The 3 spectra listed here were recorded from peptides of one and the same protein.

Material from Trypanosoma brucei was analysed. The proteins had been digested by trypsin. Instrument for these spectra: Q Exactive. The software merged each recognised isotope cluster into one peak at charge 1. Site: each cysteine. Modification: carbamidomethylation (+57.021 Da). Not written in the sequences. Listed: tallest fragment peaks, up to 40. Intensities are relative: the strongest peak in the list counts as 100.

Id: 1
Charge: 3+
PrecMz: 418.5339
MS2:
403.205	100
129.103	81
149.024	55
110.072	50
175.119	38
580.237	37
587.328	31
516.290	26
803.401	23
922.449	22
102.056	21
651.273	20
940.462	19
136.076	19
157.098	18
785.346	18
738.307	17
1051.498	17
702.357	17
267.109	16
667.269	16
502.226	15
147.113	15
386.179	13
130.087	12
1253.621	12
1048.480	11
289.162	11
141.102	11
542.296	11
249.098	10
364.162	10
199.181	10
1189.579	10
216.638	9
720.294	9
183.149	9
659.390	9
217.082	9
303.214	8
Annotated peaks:
- 403.205: y(3)+
- 110.072: imm H
- 175.119: y(1)+
- 580.237: int PEHTD
- 587.328: y(5)+
- 516.290: y(4)+
- 803.401: y(7)+
- 922.449: y(8)-H2O+
- 102.056: imm E
- 651.273: int PEHTDA
- 940.462: y(8)+
- 157.098: a(2)+
- 738.307: b(7)+
- 1051.498: y(9)-H2O+
- 702.357: y(6)+
- 267.109: int EH
- 667.269: b(6)+
- 386.179: y(3)-NH3+
- 289.162: y(2)+
- 249.098: int EH-H2O
- 364.162: int PEH
- 720.294: b(7)-H2O+
- 217.082: int TD
Candidate: SPEHTDALNNR
How sure: almost certain, 99%

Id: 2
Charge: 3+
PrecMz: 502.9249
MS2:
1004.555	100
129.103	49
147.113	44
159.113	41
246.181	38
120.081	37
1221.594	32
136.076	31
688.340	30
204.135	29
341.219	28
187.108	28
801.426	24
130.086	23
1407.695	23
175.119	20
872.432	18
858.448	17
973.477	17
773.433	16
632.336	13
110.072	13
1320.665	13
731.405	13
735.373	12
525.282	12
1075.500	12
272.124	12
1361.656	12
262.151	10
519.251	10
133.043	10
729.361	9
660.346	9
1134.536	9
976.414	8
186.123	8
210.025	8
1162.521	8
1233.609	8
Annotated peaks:
- 129.103: y(1)-H2O+
- 147.113: y(1)+
- 159.113: a(2)+
- 246.181: y(2)+
- 120.081: imm F
- 1221.594: y(10)+
- 187.108: b(2)+
- 130.086: y(1)-NH3+
- 1407.695: y(12)+
- 872.432: y(7)+
- 973.477: y(8)+
- 110.072: imm H
- 1320.665: y(11)+
- 735.373: y(6)+
Candidate: VSVFTTHMDKDVK
How sure: almost certain, 99%

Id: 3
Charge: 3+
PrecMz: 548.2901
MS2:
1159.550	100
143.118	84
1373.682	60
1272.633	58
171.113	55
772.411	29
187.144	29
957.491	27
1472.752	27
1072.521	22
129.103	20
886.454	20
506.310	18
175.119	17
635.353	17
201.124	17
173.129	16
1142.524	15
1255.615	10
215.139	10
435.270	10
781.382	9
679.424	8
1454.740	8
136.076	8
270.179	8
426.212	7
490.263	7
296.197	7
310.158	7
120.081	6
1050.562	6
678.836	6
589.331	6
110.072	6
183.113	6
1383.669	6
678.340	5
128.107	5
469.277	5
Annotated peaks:
- 1159.550: y(10)+
- 143.118: a(2)+
- 1373.682: y(12)+
- 1272.633: y(11)+
- 171.113: b(2)+
- 772.411: y(6)+
- 187.144: int TL-CO
- 957.491: y(8)+
- 1472.752: y(13)+
- 1072.521: y(9)+
- 886.454: y(7)+
- 506.310: y(4)+
- 175.119: y(1)+
- 635.353: y(5)+
- 201.124: int VT
- 173.129: int VT-CO
- 1142.524: y(10)-NH3+
- 1255.615: y(11)-NH3+
- 215.139: int TL
- 435.270: y(3)+
- 1454.740: y(13)-H2O+
- 270.179: b(3)+
- 120.081: imm F
- 678.836: y(12)-NH3++
- 110.072: imm H
- 183.113: int VT-H2O
- 678.340: b(13)++
Candidate: AVVTLSDANHEAFLR
How sure: almost certain, 99%

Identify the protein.
Uncharacterized protein (Tb10.389.0720, Q388W4).

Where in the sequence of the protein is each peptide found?
SPEHTDALNNR (112-122), VSVFTTHMDKDVK (699-711), AVVTLSDANHEAFLR (769-783).

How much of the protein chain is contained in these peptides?
covered=39; length=1013 residues; coverage=4%